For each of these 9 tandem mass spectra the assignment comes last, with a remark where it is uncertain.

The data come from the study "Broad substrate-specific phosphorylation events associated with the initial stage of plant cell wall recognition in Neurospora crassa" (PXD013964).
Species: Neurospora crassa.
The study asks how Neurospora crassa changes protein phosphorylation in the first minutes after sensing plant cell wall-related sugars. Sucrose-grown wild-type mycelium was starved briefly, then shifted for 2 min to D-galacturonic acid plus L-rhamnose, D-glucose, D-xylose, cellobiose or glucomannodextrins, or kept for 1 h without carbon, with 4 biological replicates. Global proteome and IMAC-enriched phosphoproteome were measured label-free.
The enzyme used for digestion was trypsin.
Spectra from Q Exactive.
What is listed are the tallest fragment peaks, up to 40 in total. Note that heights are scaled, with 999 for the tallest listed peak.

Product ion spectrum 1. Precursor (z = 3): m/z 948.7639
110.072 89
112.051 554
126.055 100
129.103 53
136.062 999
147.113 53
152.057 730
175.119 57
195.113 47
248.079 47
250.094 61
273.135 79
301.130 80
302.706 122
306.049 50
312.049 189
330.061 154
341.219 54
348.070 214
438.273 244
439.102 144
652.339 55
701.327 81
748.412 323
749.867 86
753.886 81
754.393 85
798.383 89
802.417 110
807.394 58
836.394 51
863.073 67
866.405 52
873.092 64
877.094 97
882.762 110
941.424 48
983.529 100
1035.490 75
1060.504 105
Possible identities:
#1 T(ph)MTHTATSNTNPPPSNQPQQQQGGIK picked at isotope +1 - 20%
#2 TMTHT(ph)ATSNTNPPPSNQPQQQQGGIK picked at isotope +1 - 10%
#3 TMT(ph)HTATSNTNPPPSNQPQQQQGGIK picked at isotope +1 - 10%
#4 TMTHTATS(ph)NTNPPPSNQPQQQQGGIK picked at isotope +1 - 5%
#5 something unlisted - 55%
These differ only in where the modification sits.
What each peak is, taking the likeliest candidate:
110.072: immonium H
129.103: y1-H2O
147.113: y1
753.886: y14++
754.393: y14++ 13C
802.417: y15++
983.529: y9

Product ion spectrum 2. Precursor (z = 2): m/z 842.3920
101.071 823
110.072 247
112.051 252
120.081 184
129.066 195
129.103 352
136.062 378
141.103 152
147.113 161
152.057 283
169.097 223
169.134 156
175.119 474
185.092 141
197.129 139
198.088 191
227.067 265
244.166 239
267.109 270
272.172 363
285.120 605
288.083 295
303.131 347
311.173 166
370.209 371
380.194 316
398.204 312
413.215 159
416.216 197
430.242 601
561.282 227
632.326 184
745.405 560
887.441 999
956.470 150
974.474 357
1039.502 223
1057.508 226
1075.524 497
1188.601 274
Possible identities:
#1 SS(ph)QILTSPSAAMPSAR - 45%
#2 S(ph)SQILTSPSAAMPSAR - 40%
#3 SSQILT(ph)SPSAAMPSAR - 5%
These differ only in where the modification sits.
What each peak is, taking the likeliest candidate:
101.071: immonium Q
175.119: y1
185.092: int SP
285.120: b3-H3PO4
398.204: b4-H3PO4
413.215: y4-NH3
430.242: y4
561.282: y5
887.441: y9
956.470: y10-H2O
974.474: y10
1057.508: y11-H2O
1075.524: y11
1188.601: y12

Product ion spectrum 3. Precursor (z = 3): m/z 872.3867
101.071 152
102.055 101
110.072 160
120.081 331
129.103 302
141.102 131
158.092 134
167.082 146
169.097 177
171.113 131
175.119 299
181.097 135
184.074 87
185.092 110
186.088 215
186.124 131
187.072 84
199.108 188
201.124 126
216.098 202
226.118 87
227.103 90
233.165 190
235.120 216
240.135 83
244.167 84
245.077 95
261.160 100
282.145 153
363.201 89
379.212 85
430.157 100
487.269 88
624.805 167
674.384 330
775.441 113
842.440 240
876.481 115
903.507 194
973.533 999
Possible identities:
#1 NADEMGDSVSDLS(ph)QLPTTPTISTR - 45%
#2 NADEMGDSVS(ph)DLSQLPTTPTISTR - 25%
#3 NADEMGDS(ph)VSDLSQLPTTPTISTR - 20%
These differ only in where the modification sits.
What each peak is, taking the likeliest candidate:
101.071: immonium Q
102.055: immonium E
158.092: a2
175.119: y1
186.088: b2
363.201: y3
379.212: y7-H2O++
430.157: b4
487.269: y9++
674.384: y6
876.481: y8
973.533: y9

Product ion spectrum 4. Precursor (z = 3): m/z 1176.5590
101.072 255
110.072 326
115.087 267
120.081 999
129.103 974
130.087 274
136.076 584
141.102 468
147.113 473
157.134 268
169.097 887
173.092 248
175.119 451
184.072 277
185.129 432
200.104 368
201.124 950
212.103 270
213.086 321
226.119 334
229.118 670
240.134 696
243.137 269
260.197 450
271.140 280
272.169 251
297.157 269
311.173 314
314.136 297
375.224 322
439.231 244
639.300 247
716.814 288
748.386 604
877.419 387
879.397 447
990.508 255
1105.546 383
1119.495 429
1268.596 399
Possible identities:
#1 IAANS(ph)PSRQNPSELETAVAGALYDLESNTADLK picked at isotope +2 - 80%
#2 IAANSPS(ph)RQNPSELETAVAGALYDLESNTADLK picked at isotope +2 - 5%
These differ only in where the modification sits.
What each peak is, taking the likeliest candidate:
101.072: immonium Q
129.103: y1-H2O
130.087: y1-NH3
136.076: immonium Y
147.113: y1
157.134: a2
185.129: b2
200.104: int AGA
260.197: y2
314.136: int PSE
375.224: y3
439.231: b5-H3PO4
716.814: b13++
748.386: y7
877.419: y8
879.397: b16-H2O++
990.508: y9
1105.546: y10
1119.495: b10
1268.596: y11

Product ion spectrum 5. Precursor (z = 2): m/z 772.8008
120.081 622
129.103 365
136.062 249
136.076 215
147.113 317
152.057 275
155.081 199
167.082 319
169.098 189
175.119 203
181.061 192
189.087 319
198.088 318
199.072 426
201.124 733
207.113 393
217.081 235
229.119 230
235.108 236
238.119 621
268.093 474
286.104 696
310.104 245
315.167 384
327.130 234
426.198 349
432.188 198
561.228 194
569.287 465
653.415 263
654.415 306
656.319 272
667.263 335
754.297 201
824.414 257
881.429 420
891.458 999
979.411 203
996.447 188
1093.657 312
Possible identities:
#1 DTSFDGPASPRS(ph)PM - 90%
What each peak is:
120.081: immonium F
189.087: a2
199.072: b2-H2O
217.081: b2
286.104: b3-H2O
569.287: y5-H3PO4
656.319: y6-H3PO4
667.263: y5
754.297: y6
824.414: y8-H3PO4
881.429: y9-H3PO4
979.411: y9
996.447: y10-H3PO4

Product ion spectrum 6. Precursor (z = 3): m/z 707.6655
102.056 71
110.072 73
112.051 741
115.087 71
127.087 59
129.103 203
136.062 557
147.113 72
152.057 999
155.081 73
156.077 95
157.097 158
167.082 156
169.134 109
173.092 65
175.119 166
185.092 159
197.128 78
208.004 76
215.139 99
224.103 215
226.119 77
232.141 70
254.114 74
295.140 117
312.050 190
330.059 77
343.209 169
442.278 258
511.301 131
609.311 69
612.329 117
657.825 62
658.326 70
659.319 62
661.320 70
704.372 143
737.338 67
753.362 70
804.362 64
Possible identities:
#1 AGPSSSGAPSPTNGGSAKS(ph)PLGR picked at isotope +1 - 90%
What each peak is:
175.119: y1
226.119: b3
232.141: y2
295.140: b4-H2O
442.278: y4
511.301: y5-H3PO4
612.329: y13-H3PO4++
661.320: y13++
704.372: y15-H3PO4++
753.362: y15++

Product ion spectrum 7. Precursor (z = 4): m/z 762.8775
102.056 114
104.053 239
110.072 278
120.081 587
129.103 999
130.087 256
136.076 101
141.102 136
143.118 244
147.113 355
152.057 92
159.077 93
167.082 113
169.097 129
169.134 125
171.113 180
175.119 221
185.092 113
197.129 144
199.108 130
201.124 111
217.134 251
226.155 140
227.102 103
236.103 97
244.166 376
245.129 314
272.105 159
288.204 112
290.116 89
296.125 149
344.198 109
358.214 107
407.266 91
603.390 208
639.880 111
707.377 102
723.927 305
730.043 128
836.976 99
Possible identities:
#1 ASMMAPFLSS(ph)PSSPEPAPVRPLTENKPK picked at isotope +2 - 35%
#2 ASMMAPFLSSPSS(ph)PEPAPVRPLTENKPK picked at isotope +2 - 30%
#3 ASMMAPFLS(ph)SPSSPEPAPVRPLTENKPK picked at isotope +2 - 10%
#4 ASMMAPFLSSPS(ph)SPEPAPVRPLTENKPK picked at isotope +2 - 10%
These differ only in where the modification sits.
What each peak is, taking the likeliest candidate:
102.056: immonium E
104.053: immonium M
120.081: immonium F
129.103: y1-H2O
130.087: y1-NH3
147.113: y1
159.077: b2
226.155: y2-H2O
244.166: y2
272.105: b3-H2O
290.116: b3
358.214: int PFL
639.880: y11++
723.927: y13++
836.976: y15++

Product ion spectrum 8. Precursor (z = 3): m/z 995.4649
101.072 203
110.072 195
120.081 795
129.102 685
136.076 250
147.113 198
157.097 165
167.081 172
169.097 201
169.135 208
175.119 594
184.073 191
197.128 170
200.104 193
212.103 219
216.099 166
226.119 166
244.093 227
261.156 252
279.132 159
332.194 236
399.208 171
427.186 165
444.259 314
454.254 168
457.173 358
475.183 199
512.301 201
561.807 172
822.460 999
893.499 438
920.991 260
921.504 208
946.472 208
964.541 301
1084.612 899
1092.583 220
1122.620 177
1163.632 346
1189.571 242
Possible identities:
#1 TMM(ox)DGGSLPS(ph)PTYTATIAQAAPSAIAAHR picked at isotope +1 - 35%
#2 TM(ox)MDGGSLPS(ph)PTYTATIAQAAPSAIAAHR picked at isotope +1 - 15%
#3 TMM(ox)DGGS(ph)LPSPTYTATIAQAAPSAIAAHR picked at isotope +1 - 10%
#4 TMM(ox)DGGSLPSPTYTAT(ph)IAQAAPSAIAAHR picked at isotope +1 - 5%
#5 something unlisted - 35%
These differ only in where the modification sits.
What each peak is, taking the likeliest candidate:
101.072: immonium Q
110.072: immonium H
136.076: immonium Y
175.119: y1
454.254: y4
822.460: y8
893.499: y9
964.541: y10
1163.632: y12

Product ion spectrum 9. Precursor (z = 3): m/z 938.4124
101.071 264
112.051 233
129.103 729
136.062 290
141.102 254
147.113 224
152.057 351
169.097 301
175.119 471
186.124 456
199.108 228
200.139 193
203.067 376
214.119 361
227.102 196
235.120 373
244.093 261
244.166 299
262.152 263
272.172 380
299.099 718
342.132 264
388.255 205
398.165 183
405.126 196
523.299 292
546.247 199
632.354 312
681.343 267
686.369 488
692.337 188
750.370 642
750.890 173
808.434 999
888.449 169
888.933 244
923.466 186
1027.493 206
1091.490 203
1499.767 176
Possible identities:
#1 DNS(ph)VGSQS(ph)PAPLPHQTLDPTSPPGPR picked at isotope +1 - 40%
#2 DNSVGS(ph)QS(ph)PAPLPHQTLDPTSPPGPR picked at isotope +1 - 15%
#3 DNSVGSQS(ph)PAPLPHQT(ph)LDPTSPPGPR picked at isotope +1 - 10%
#4 DNS(ph)VGS(ph)QSPAPLPHQTLDPTSPPGPR picked at isotope +1 - 5%
#5 something unlisted - 30%
These differ only in where the modification sits.
What each peak is, taking the likeliest candidate:
101.071: immonium Q
175.119: y1
262.152: y5++
272.172: y2
299.099: b3-H3PO4
398.165: b4-H3PO4
523.299: y5
692.337: int PHQTLD
750.370: y14++
808.434: y8
923.466: y9
1499.767: y14